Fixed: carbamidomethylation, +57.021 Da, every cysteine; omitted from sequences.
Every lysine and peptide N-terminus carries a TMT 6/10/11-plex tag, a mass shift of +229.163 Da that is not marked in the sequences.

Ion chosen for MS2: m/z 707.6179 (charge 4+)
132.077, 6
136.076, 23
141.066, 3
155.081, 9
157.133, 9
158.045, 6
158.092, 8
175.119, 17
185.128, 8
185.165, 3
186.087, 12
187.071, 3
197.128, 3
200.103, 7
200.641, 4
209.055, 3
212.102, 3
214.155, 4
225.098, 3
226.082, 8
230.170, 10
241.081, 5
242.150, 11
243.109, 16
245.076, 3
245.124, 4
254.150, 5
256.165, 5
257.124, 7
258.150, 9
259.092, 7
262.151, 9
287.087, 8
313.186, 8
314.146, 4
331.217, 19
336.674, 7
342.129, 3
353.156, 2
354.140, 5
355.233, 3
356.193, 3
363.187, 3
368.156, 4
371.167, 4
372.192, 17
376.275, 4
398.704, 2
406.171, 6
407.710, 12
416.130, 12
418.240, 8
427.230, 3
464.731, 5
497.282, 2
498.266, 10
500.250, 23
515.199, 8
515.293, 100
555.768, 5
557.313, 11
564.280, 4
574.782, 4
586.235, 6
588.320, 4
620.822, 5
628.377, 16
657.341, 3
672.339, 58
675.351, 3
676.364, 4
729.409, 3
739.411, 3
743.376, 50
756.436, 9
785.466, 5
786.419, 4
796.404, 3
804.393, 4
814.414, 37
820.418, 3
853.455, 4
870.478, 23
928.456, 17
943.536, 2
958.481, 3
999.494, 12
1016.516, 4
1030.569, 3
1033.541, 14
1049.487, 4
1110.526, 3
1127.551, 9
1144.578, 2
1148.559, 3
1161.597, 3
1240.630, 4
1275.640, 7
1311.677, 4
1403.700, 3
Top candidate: TPEDAANAQLAIQNQYNQLPGVSR (99%)
Chemical formula: C118[13C]4H196N35[15N]O41 | Calculated mass: 2826.4463 Da | Explained intensity: 73% | Bonds covered: 21 of 23 | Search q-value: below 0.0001 | Protein match: RE49895p (TwdlD, Q9VBD2) | Protein positions: 177-200 | Taxon: Drosophila melanogaster | Neutral mass: 2826.442 Da
Ions assigned:
136.076: Imm-Y
155.081: int(PG)
157.133: int(LA-CO)
158.092: y1-NH3
175.119: y1
185.128: int(LA)
186.087: int(AN)
187.071: int(DA)
200.103: int(AQ)
214.155: int(QL-CO)
230.170: whole tag
242.150: int(QL)
243.109: int(QN)
245.076: int(ED)
245.124: y2-NH3
254.150: int(PGV)
257.124: int(AAN)
258.150: y5^2
262.151: y2
313.186: int(AQL)
314.146: int(NAQ)
331.217: b1
342.129: int(PED)
356.193: int(IQN)
371.167: int(QNQ)
406.171: int(NQY)
418.240: y4
427.230: y8-NH3^2
497.282: y5-H2O
498.266: y5-NH3
515.293: y5
557.313: b3
628.377: y6
672.339: b4
739.411: y7-NH3
743.376: b5
756.436: y7
786.419: a6
796.404: b6-H2O
814.414: b6
853.455: y8-NH3
870.478: y8
928.456: b7
999.494: b8
1016.516: y9-NH3
1033.541: y9
1110.526: b9-NH3
1127.551: b9
1144.578: y10-NH3
1161.597: y10
1240.630: b10
1275.640: y11
1311.677: b11
1403.700: y12

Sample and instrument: Source organism: Drosophila melanogaster. Recorded for this sample: material: embryos; time: 18-24 h after egg laying; extract: anti-HA immunoprecipitation; mixed conditions: BRWD3-HA IP and Oregon-R control IP, 3 replicates each. The digestion used trypsin. Fragment spectra were generated by HCD and measured on Orbitrap Fusion.